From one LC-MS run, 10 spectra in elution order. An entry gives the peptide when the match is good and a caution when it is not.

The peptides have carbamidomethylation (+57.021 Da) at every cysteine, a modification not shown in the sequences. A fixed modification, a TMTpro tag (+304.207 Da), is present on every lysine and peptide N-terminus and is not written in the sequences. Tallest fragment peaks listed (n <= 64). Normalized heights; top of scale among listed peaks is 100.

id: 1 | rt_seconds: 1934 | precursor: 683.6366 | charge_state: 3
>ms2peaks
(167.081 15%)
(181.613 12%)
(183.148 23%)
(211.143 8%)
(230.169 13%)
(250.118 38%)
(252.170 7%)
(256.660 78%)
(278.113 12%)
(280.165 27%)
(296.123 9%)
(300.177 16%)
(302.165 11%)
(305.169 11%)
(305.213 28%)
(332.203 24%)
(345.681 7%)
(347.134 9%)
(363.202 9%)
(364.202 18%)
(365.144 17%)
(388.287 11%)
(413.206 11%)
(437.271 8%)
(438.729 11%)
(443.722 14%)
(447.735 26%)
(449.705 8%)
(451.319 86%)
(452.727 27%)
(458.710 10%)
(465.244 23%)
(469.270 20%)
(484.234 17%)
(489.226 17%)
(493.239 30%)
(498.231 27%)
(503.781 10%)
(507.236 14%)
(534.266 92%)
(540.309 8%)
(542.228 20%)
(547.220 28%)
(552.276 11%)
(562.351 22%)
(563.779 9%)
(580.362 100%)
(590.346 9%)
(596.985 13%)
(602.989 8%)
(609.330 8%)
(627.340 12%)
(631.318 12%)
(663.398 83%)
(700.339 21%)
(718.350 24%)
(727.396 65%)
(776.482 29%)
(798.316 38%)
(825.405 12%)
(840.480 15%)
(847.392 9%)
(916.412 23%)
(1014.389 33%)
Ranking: {"CS(+79.97)PSES(+79.97)PLM(+15.99)EK": 0.85, "CSPS(+79.97)ES(+79.97)PLM(+15.99)EK": 0.15}
Species: Homo sapiens
Residues the ladder does not order: S2-S6
Labelled peaks (top candidate): 451.319 (y1); 580.362 (y2); 727.396 (y3); 364.202 (y3²⁺); 840.480 (y4); 469.270 (y5²⁺); 465.244 (b1); 562.351 (y2-H2O); 663.398 (y3-CH4SO); 332.203 (y3-CH4SO²⁺); 776.482 (y4-CH4SO); 437.271 (y5-CH4SO²⁺); 503.781 (y6-H3PO4²⁺); 534.266 (b2-H3PO4); 631.318 (b3-H3PO4); 718.350 (b4-H3PO4); 798.316 (b4-H2O); 847.392 (b5-H3PO4); 1014.389 (b6-H3PO4); 183.148 (int PL-CO); 211.143 (int PL); 305.213 (intact tag)

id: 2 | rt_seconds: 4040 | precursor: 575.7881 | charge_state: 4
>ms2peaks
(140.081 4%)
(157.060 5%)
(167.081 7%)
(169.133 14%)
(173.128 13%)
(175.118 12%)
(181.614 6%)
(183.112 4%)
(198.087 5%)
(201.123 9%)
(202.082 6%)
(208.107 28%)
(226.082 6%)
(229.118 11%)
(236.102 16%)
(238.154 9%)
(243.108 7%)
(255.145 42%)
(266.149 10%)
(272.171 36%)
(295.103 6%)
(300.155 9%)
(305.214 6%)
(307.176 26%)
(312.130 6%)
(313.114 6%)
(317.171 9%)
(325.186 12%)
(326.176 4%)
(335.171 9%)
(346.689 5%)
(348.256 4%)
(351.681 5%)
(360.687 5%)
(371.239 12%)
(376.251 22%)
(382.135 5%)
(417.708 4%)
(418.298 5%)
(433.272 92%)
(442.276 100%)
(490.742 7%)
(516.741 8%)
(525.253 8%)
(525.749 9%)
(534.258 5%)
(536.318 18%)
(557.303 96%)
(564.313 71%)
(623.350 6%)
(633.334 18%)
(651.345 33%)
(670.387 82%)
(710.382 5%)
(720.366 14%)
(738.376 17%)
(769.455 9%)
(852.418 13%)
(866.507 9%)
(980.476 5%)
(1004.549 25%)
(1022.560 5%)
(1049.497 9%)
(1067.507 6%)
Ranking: {"AGMSSNQSISS(+79.97)PVLDAVPR": 0.70, "AGMSSNQSIS(+79.97)SPVLDAVPR": 0.25}
Species: Homo sapiens
Labelled peaks (top candidate): 175.118 (y1); 272.171 (y2); 371.239 (y3); 442.276 (y4); 557.303 (y5); 670.387 (y6); 769.455 (y7); 866.507 (y8); 376.251 (b1); 433.272 (b2); 564.313 (b3); 651.345 (b4); 738.376 (b5); 852.418 (b6); 980.476 (b7); 1067.507 (b8); 255.145 (y2-NH3); 1022.560 (y10-H3PO4); 633.334 (b4-H2O); 720.366 (b5-H2O); 1049.497 (b8-H2O); 348.256 (a1); 536.318 (a3); 623.350 (a4); 710.382 (a5); 173.128 (int SI-CO); 183.112 (int SI-H2O); 201.123 (int SI); 202.082 (int SN); 229.118 (int LD); 243.108 (int NQ); 300.155 (int LDA); 305.214 (intact tag)

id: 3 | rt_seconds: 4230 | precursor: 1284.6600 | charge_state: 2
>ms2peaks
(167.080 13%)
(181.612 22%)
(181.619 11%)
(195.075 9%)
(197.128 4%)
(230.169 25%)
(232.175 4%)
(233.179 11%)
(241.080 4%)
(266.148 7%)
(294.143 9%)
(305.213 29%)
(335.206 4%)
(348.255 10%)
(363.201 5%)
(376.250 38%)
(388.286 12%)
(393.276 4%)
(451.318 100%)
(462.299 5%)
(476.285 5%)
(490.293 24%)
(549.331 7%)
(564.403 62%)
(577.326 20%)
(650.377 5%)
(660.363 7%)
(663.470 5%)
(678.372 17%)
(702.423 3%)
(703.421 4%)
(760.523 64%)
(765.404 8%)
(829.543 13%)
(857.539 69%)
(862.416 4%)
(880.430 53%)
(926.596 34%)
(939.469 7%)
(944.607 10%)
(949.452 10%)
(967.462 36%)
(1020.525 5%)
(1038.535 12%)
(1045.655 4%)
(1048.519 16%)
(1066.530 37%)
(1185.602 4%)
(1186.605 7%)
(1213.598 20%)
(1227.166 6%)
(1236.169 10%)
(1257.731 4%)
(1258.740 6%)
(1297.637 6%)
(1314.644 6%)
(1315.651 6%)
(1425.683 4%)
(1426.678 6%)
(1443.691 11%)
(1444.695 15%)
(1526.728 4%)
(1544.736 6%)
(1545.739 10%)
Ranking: {"ANSTSDSVFTETPS(+79.97)PVLK": 0.95}
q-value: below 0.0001
Species: Homo sapiens
Residues the ladder does not order: P13-S14
Labelled peaks: 451.318 (y1); 564.403 (y2); 663.470 (y3); 760.523 (y4); 376.250 (b1); 490.293 (b2); 577.326 (b3); 678.372 (b4); 765.404 (b5); 880.430 (b6); 967.462 (b7); 1066.530 (b8); 1213.598 (b9); 1314.644 (b10); 1443.691 (b11); 1544.736 (b12); 829.543 (y5-H3PO4); 926.596 (y6-H3PO4); 1257.731 (y9-H3PO4); 660.363 (b4-H2O); 862.416 (b6-H2O); 949.452 (b7-H2O); 1048.519 (b8-H2O); 1425.683 (b11-H2O); 1526.728 (b12-H2O); 348.255 (a1); 462.299 (a2); 549.331 (a3); 650.377 (a4); 939.469 (a7); 1038.535 (a8); 1185.602 (a9); 197.128 (int PV); 305.213 (intact tag); 1258.740 (y9-H3PO4 iso1); 1315.651 (b10 iso1); 1426.678 (b11-H2O iso1); 1444.695 (b11 iso1); 1545.739 (b12 iso1)

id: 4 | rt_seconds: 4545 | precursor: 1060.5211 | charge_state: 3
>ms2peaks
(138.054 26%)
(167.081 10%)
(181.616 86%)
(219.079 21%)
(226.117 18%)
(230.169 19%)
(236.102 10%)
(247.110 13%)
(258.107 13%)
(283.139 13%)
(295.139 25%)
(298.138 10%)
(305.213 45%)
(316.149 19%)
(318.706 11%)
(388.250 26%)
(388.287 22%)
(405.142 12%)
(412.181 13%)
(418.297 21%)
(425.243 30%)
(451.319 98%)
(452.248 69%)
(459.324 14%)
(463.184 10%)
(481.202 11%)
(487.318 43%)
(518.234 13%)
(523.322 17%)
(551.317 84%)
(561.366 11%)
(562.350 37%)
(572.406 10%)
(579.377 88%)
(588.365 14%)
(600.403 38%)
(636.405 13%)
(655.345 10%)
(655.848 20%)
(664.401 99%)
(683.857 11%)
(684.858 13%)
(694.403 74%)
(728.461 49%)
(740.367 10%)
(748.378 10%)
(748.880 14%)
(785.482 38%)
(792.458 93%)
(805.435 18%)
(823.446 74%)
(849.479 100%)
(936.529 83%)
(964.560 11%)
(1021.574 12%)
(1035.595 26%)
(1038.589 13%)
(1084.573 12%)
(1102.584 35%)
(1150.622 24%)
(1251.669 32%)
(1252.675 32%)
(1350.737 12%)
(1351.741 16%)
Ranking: {"M(+15.99)VIQGPSS(+79.97)PQGEAM(+15.99)VTDVLEDQK": 0.70, "M(+15.99)VIQGPS(+79.97)SPQGEAM(+15.99)VTDVLEDQK": 0.25}
Species: Homo sapiens
Labelled peaks (top candidate): 451.319 (y1); 579.377 (y2); 694.403 (y3); 823.446 (y4); 936.529 (y5); 1035.595 (y6); 1150.622 (y7); 1251.669 (y8); 1350.737 (y9); 452.248 (b1); 551.317 (b2); 664.401 (b3); 792.458 (b4); 849.479 (b5); 561.366 (y2-H2O); 562.350 (y2-NH3); 805.435 (y4-H2O); 487.318 (b2-CH4SO); 600.403 (b3-CH4SO); 728.461 (b4-CH4SO); 785.482 (b5-CH4SO); 1102.584 (b8-H3PO4); 523.322 (a2); 636.405 (a3); 219.079 (int AM(+15.99)); 226.117 (int PQ); 247.110 (int M(+15.99)V); 258.107 (int GEA); 283.139 (int QGP); 298.138 (int VTD-H2O); 316.149 (int VTD); 405.142 (int GEAM(+15.99)); 412.181 (int PQGE); 463.184 (int M(+15.99)VTD); 305.213 (intact tag); 1252.675 (y8 iso1); 1351.741 (y9 iso1)

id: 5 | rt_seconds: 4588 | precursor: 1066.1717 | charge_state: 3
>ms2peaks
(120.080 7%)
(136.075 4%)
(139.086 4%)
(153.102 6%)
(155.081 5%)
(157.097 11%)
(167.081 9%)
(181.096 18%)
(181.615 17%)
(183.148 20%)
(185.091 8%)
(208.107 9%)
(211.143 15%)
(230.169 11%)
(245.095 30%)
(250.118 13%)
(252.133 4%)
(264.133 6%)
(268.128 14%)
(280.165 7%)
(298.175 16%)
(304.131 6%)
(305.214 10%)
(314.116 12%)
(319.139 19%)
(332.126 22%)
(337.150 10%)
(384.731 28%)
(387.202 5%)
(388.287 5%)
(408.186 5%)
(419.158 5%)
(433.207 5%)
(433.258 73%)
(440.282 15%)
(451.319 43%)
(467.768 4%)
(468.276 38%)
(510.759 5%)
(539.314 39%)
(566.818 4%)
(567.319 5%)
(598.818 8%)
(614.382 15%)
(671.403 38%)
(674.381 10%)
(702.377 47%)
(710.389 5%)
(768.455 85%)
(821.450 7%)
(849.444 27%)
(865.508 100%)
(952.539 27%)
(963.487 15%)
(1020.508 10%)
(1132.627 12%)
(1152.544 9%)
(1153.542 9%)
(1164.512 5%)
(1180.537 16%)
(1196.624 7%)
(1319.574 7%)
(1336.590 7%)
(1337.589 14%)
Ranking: {"YAYFNGCSSPTAPLS(+79.97)PM(+15.99)SPPGYK": 0.45, "YAYFNGCSS(+79.97)PTAPLSPM(+15.99)SPPGYK": 0.40, "YAYFNGCS(+79.97)SPTAPLSPM(+15.99)SPPGYK": 0.05, "YAYFNGCSSPT(+79.97)APLSPM(+15.99)SPPGYK": 0.05}
Species: Homo sapiens
Labelled peaks (top candidate): 451.319 (y1); 614.382 (y2); 671.403 (y3); 768.455 (y4); 384.731 (y4²⁺); 865.508 (y5); 433.258 (y5²⁺); 952.539 (y6); 1196.624 (y8); 598.818 (y8²⁺); 468.276 (b1); 539.314 (b2); 702.377 (b3); 849.444 (b4); 963.487 (b5); 1020.508 (b6); 1180.537 (b7); 467.768 (y6-H2O²⁺); 1132.627 (y8-CH4SO); 566.818 (y8-CH4SO²⁺); 1336.590 (b9-H2O); 440.282 (a1); 674.381 (a3); 821.450 (a4); 1152.544 (a7); 155.081 (int PG); 157.097 (int SP-CO); 167.081 (int SP-H2O); 183.148 (int PL-CO); 185.091 (int SP); 211.143 (int PL); 245.095 (int PM(+15.99)); 252.133 (int PPG); 314.116 (int PM(+15.99)S-H2O); 319.139 (int FNG); 332.126 (int PM(+15.99)S); 120.080 (Imm-F); 136.075 (Imm-Y); 305.214 (intact tag); 567.319 (y8-CH4SO²⁺ iso1); 1153.542 (a7 iso1)

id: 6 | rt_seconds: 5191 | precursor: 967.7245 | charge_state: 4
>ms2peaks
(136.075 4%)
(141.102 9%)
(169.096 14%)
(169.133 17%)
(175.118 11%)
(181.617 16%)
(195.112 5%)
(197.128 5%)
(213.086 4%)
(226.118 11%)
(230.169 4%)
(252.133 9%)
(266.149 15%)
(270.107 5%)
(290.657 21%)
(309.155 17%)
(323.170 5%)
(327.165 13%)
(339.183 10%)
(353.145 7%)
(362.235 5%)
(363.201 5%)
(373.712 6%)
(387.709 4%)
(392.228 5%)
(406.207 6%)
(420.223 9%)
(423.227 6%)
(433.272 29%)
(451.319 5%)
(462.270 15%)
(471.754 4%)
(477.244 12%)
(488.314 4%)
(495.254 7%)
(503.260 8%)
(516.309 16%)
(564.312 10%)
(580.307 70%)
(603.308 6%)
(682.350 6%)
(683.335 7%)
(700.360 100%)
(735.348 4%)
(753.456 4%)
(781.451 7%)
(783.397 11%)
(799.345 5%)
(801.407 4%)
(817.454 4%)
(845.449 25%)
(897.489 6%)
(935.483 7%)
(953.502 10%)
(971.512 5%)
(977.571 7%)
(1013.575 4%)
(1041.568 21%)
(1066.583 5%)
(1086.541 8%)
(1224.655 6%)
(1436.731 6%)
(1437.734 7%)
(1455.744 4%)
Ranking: {"GAM(+15.99)PPAPVPAGTPAPPGPATMM(+15.99)PDGTLGLT(+79.97)PPTTER": 0.55, "GAM(+15.99)PPAPVPAGTPAPPGPATMM(+15.99)PDGT(+79.97)LGLTPPTTER": 0.25, "GAM(+15.99)PPAPVPAGT(+79.97)PAPPGPATMM(+15.99)PDGTLGLTPPTTER": 0.05}
Species: Homo sapiens
Labelled peaks (top candidate): 175.118 (y1); 603.308 (y5); 700.360 (y6); 362.235 (b1); 433.272 (b2); 580.307 (b3); 845.449 (b6); 1041.568 (b8); 682.350 (y6-H2O); 683.335 (y6-NH3); 783.397 (y7-H3PO4); 953.502 (y9-H3PO4); 1066.583 (y10-H3PO4); 1224.655 (y12-H3PO4); 1436.731 (y14-H3PO4); 516.309 (b3-CH4SO); 781.451 (b6-CH4SO); 977.571 (b8-CH4SO); 817.454 (a6); 1013.575 (a8); 141.102 (int PA-CO); 169.096 (int PA); 169.133 (int PV-CO); 195.112 (int PP); 197.128 (int PV); 213.086 (int PD); 226.118 (int PAG); 252.133 (int PPG); 266.149 (int PPA); 270.107 (int PDG); 323.170 (int APPG); 327.165 (int PAGT); 363.201 (int PPAP); 420.223 (int PAPPG); 462.270 (int PPAPV); 495.254 (int PAGTPA); 1437.734 (y14-H3PO4 iso1)

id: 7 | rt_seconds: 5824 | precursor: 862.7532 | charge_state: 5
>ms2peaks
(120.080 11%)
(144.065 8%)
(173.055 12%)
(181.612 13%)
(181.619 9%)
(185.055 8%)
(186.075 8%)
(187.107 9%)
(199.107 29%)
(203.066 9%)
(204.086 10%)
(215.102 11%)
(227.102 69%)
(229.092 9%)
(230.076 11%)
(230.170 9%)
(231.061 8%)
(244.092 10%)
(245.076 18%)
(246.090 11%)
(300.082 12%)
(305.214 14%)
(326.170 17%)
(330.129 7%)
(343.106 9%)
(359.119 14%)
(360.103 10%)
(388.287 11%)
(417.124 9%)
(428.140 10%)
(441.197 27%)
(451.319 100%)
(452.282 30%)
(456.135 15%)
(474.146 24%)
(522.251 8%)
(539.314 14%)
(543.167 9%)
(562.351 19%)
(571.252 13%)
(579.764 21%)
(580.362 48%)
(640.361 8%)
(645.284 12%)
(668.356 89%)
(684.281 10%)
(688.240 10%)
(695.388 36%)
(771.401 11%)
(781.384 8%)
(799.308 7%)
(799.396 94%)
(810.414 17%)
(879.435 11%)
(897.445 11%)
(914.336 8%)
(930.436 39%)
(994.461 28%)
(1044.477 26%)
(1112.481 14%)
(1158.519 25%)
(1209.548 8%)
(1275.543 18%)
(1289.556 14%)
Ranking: {"FSEMMNNMGGDEDVDLPEVDGADDDSQDS(+79.97)DDEK": 0.65, "FSEMMNNMGGDEDVDLPEVDGADDDS(+79.97)QDSDDEK": 0.25}
Species: Homo sapiens
Labelled peaks (top candidate): 451.319 (y1); 580.362 (y2); 695.388 (y3); 810.414 (y4); 452.282 (b1); 539.314 (b2); 668.356 (b3); 799.396 (b4); 930.436 (b5); 1044.477 (b6); 1158.519 (b7); 1289.556 (b8); 562.351 (y2-H2O); 879.435 (y5-H3PO4); 994.461 (y6-H3PO4); 1209.548 (y8-H3PO4); 781.384 (b4-H2O); 640.361 (a3); 771.401 (a4); 173.055 (int GD); 185.055 (int DS-H2O); 187.107 (int DV-CO); 199.107 (int PE-CO); 203.066 (int DS); 215.102 (int DV); 227.102 (int PE); 229.092 (int NN); 230.076 (int GGD); 231.061 (int DD); 244.092 (int QD); 245.076 (int DE); 246.090 (int MN); 326.170 (int DLP); 330.129 (int DVD); 359.119 (int GGDE); 360.103 (int DED); 417.124 (int GDED); 441.197 (int PEVD); 120.080 (Imm-F); 305.214 (intact tag)

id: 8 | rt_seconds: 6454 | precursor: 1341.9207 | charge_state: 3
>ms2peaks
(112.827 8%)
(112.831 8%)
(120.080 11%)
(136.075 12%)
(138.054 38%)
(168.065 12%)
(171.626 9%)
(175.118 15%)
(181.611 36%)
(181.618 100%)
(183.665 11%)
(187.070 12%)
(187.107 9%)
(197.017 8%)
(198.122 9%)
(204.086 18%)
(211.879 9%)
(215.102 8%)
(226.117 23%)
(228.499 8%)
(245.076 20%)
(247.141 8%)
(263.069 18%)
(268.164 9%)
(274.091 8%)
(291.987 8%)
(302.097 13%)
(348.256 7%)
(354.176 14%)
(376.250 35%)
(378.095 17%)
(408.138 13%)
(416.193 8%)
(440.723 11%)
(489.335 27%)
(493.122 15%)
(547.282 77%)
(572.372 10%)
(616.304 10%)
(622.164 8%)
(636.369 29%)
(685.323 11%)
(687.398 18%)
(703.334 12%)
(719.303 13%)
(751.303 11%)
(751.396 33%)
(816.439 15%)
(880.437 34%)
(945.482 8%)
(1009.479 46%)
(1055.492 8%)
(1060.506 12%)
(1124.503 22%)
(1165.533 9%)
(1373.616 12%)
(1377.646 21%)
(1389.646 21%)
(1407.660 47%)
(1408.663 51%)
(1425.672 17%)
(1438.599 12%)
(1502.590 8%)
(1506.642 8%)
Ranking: {"ALM(+15.99)DEEDM(+15.99)DDVVDADEYLIPQQGFFSS(+79.97)PSTSR": 0.85}
Species: Homo sapiens
Residues the ladder does not order: M8-S27, P28-S31
Labelled peaks: 175.118 (y1); 547.282 (y5); 376.250 (b1); 489.335 (b2); 636.369 (b3); 751.396 (b4); 880.437 (b5); 1009.479 (b6); 1124.503 (b7); 616.304 (y6-H3PO4); 703.334 (y7-H3PO4); 1407.660 (y13-H3PO4); 572.372 (b3-CH4SO); 687.398 (b4-CH4SO); 816.439 (b5-CH4SO); 945.482 (b6-CH4SO); 1060.506 (b7-CH4SO); 348.256 (a1); 302.097 (int DAD); 354.176 (int PQQ); 378.095 (int DM(+15.99)D); 408.138 (int DEY); 493.122 (int DM(+15.99)DD); 120.080 (Imm-F); 136.075 (Imm-Y); 1408.663 (y13-H3PO4 iso1)

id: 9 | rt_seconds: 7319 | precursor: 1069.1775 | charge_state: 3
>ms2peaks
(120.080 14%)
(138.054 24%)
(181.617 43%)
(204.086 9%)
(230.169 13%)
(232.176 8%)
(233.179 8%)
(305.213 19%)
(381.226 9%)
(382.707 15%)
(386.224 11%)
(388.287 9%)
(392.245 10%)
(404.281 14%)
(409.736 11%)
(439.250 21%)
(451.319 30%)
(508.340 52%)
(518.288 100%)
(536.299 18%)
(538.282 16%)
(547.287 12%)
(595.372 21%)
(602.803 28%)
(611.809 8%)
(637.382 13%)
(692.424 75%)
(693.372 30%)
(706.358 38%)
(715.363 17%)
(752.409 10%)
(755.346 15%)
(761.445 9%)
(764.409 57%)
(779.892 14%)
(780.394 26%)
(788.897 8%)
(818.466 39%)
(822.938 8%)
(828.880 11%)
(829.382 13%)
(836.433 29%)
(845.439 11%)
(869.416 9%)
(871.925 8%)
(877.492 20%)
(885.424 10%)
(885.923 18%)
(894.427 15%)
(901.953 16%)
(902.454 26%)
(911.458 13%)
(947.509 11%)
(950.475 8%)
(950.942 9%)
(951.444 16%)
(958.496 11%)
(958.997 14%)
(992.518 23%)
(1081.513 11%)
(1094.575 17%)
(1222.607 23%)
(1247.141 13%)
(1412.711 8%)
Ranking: {"SGS(+79.97)PRPTEPTDFLMLFEGS(+79.97)PSGK": 0.98}
Species: Homo sapiens
Residues the ladder does not order: G2-R5, P6-D11, L15-S19
Labelled peaks: 451.319 (y1); 508.340 (y2); 595.372 (y3); 692.424 (y4); 392.245 (b1); 869.416 (b5); 755.346 (b11²⁺); 828.880 (b12²⁺); 885.424 (b13²⁺); 950.942 (b14²⁺); 761.445 (y5-H3PO4); 381.226 (y5-H3PO4²⁺); 818.466 (y6-H3PO4); 409.736 (y6-H3PO4²⁺); 947.509 (y7-H3PO4); 1094.575 (y8-H3PO4); 518.288 (b3-H3PO4); 386.224 (b5-H3PO4²⁺); 706.358 (b11-H3PO4²⁺); 779.892 (b12-H3PO4²⁺); 836.433 (b13-H3PO4²⁺); 901.953 (b14-H3PO4²⁺); 958.496 (b15-H3PO4²⁺); 120.080 (Imm-F); 305.213 (intact tag); 780.394 (b12-H3PO4²⁺ iso1); 829.382 (b12²⁺ iso1); 885.923 (b13²⁺ iso1); 902.454 (b14-H3PO4²⁺ iso1); 951.444 (b14²⁺ iso1); 958.997 (b15-H3PO4²⁺ iso1)

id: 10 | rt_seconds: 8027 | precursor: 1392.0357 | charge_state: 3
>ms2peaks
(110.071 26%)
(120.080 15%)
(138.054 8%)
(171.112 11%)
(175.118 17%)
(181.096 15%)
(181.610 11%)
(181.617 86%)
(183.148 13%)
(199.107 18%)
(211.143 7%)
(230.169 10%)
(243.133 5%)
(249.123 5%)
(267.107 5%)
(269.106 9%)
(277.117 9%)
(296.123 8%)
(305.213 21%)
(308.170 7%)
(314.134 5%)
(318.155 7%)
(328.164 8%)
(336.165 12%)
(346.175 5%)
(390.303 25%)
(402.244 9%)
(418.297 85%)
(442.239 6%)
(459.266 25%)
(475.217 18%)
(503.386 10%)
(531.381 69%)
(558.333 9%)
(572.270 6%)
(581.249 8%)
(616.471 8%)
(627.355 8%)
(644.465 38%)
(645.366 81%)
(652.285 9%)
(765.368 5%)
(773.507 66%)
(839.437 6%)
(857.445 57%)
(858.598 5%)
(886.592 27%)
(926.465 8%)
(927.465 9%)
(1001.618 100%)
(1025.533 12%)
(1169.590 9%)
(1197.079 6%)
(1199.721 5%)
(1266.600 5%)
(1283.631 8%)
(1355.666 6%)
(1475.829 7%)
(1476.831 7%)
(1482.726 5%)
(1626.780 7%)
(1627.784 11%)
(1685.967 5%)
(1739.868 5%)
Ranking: {"LILELDPTFEPIPTHMNALGSQANGSVS(+79.97)PDSVGGGLR": 0.98}
Species: Homo sapiens
Residues the ladder does not order: P7-T8, F9-E10, P11-I12, P13-S28, P29-D30, G34-L36
Labelled peaks: 175.118 (y1); 402.244 (y4); 459.266 (y5); 558.333 (y6); 645.366 (y7); 857.445 (y9); 418.297 (b1); 531.381 (b2); 644.465 (b3); 773.507 (b4); 886.592 (b5); 1001.618 (b6); 1199.721 (b8); 1475.829 (b10); 1685.967 (b12); 442.239 (y5-NH3); 627.355 (y7-H2O); 839.437 (y9-H2O); 926.465 (y10-H3PO4); 1025.533 (y11-H3PO4); 1169.590 (y13-H3PO4); 1283.631 (y14-H3PO4); 1482.726 (y16-H3PO4); 1626.780 (y18-H3PO4); 1739.868 (y19-H3PO4); 390.303 (a1); 503.386 (a2); 616.471 (a3); 858.598 (a5); 171.112 (int LG); 181.096 (int PT-H2O); 183.148 (int PI-CO); 199.107 (int PT); 211.143 (int PI); 243.133 (int LE); 249.123 (int TF); 269.106 (int HM); 277.117 (int FE); 296.123 (int DPT-H2O); 314.134 (int DPT); 318.155 (int PTH-H2O); 328.164 (int PTF-H2O); 336.165 (int PTH); 346.175 (int PTF); 475.217 (int PTFE); 572.270 (int PTFEP); 581.249 (int PTHMN); 652.285 (int PTHMNA); 110.071 (Imm-H); 120.080 (Imm-F); 305.213 (intact tag); 927.465 (y10-H3PO4 iso1); 1476.831 (b10 iso1); 1627.784 (y18-H3PO4 iso1)

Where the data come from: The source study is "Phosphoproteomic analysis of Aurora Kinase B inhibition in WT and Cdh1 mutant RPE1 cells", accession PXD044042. The sample derives from Homo sapiens. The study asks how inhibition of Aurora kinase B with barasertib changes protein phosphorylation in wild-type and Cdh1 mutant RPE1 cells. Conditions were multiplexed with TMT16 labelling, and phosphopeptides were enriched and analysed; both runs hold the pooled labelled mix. Urea lysis, reduction/alkylation, LysC/trypsin digestion, TMT16 labelling, pooling, Fe-NTA phosphopeptide enrichment, StageTip desalting; hrMS2 on Orbitrap Eclipse (flow-through fractionated by basic reverse phase for RTS-SPS-MS3). The sample: strain: RPE1; material: cells; tmt mix: wild type and Cdh1 mutant, barasertib and untreated. Digestion was done with trypsin. Peptides were fragmented with HCD and the spectra were recorded on Orbitrap Eclipse.